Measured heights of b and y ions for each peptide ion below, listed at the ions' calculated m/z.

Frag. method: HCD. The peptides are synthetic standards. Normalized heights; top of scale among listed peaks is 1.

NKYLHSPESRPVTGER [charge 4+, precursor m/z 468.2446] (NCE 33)
peak(814.413, 0.03) = y14++
peak(732.881, 0.13) = y13++
peak(676.339, 0.15) = y12++
peak(658.352, 0.10) = y6
peak(656.352, 0.03) = b5
peak(607.810, 0.50) = y11++
peak(585.976, 0.08) = y15+++
peak(564.294, 1.00) = y10++
peak(543.278, 0.14) = y14+++
peak(519.293, 0.05) = b4
peak(515.767, 0.14) = y9++
peak(488.923, 0.02) = y13+++
peak(462.231, 0.05) = y4
peak(451.246, 0.39) = y8++
peak(406.208, 0.04) = b3
peak(405.542, 0.03) = y11+++
peak(376.532, 0.23) = y10+++
peak(372.195, 0.06) = b6++
peak(361.183, 0.03) = y3
peak(329.680, 0.03) = y6++
peak(328.679, 0.11) = b5++
peak(243.145, 0.06) = b2
peak(175.119, 0.13) = y1
peak(136.074, 0.15) = imm Y

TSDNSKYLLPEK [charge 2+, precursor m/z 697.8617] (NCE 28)
peak(1206.636, 0.07) = y10
peak(1022.515, 0.13) = b9
peak(977.567, 0.60) = y8
peak(890.535, 0.09) = y7
peak(762.440, 0.20) = y6
peak(647.338, 0.08) = y11++
peak(603.822, 0.17) = y10++
peak(599.376, 0.05) = y5
peak(546.308, 0.09) = y9++
peak(489.287, 0.21) = y8++
peak(486.292, 0.19) = y4
peak(373.208, 1.00) = y3
peak(304.114, 0.07) = b3
peak(189.087, 0.18) = b2
peak(147.113, 0.30) = y1

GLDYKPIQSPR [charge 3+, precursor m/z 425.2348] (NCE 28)
peak(825.494, 0.04) = y7
peak(697.399, 1.00) = y6
peak(600.346, 0.04) = y5
peak(552.296, 0.47) = y9++
peak(494.782, 0.12) = y8++
peak(487.262, 0.10) = y4
peak(413.251, 0.18) = y7++
peak(359.204, 0.10) = y3
peak(349.203, 0.08) = y6++
peak(286.140, 0.03) = b3
peak(272.172, 0.03) = y2
peak(175.119, 0.02) = y1
peak(171.113, 0.14) = b2